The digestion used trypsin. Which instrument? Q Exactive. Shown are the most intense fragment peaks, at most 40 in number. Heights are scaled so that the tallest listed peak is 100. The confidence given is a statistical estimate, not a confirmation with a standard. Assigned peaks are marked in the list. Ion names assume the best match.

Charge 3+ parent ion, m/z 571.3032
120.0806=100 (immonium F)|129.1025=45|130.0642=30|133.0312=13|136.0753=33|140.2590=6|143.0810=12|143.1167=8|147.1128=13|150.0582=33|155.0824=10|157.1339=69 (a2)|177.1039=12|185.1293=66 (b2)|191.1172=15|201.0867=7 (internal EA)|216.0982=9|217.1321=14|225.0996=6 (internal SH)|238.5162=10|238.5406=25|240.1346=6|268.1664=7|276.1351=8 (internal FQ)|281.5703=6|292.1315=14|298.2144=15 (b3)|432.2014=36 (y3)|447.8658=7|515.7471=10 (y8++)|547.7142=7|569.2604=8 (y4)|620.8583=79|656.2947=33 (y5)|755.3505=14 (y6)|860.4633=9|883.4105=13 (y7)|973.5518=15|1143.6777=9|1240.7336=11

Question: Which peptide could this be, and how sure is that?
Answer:
- ALLALEAFQVSHPC[Carbamidomethyl]R	very high

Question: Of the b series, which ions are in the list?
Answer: b2 and b3.